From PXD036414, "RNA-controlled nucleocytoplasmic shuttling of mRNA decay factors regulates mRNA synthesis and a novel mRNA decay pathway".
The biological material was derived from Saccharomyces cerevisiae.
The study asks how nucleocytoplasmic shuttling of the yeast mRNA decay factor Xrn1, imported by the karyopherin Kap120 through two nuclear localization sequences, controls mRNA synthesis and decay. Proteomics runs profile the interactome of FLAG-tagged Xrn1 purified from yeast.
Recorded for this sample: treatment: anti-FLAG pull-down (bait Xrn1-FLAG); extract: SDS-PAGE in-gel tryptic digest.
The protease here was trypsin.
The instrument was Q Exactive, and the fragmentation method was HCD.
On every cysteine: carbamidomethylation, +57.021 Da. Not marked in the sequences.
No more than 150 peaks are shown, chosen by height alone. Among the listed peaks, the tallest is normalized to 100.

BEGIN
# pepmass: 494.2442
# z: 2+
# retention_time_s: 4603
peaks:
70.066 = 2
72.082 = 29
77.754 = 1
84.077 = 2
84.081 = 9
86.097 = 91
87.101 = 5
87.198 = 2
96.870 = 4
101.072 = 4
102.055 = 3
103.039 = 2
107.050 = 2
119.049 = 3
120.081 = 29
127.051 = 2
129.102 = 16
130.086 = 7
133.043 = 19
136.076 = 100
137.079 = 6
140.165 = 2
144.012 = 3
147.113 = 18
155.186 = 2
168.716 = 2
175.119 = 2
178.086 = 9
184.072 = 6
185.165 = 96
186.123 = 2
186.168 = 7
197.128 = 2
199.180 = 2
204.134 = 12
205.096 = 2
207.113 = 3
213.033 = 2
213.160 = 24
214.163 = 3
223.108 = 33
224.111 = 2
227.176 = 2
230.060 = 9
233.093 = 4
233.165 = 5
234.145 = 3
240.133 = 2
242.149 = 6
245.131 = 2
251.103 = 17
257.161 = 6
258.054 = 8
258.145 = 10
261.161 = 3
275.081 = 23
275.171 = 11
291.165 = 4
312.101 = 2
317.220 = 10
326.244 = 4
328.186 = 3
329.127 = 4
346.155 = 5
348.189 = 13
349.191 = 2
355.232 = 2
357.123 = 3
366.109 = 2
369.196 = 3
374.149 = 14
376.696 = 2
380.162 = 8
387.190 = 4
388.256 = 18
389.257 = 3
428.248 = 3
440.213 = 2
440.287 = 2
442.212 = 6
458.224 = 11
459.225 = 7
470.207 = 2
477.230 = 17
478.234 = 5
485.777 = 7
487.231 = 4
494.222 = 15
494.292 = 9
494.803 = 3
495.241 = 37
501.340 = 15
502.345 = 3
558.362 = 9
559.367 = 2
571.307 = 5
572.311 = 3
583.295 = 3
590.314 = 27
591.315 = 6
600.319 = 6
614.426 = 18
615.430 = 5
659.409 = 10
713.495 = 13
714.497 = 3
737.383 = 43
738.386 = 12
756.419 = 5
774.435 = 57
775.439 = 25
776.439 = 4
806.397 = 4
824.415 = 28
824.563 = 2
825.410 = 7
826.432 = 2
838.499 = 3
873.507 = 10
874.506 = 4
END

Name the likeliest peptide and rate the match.
1) YSFLEGGSK 99%

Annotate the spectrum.
immonium K-NH3 84.081, immonium L/I 86.097, immonium L/I isotope 87.101, immonium E 102.055, immonium F 120.081, y1-H2O 129.102, y1-NH3 130.086, immonium Y 136.076, immonium Y isotope 137.079, y1 147.113, a2 223.108, a2 isotope 224.111, b2-H2O 233.093, int. FL-CO 233.165, y2 234.145, b2 251.103, int. FL 261.161, y3 291.165, y4 348.189, y4 isotope 349.191, y7(2+) 369.196, b3-H2O 380.162, y5 477.230, y5 isotope 478.234, y6 590.314, y6 isotope 591.315, y7 737.383, y7 isotope 738.386, y8-H2O 806.397, y8 824.415

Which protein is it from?
3-isopropylmalate dehydratase (LEU1, P07264), residues 747 to 755.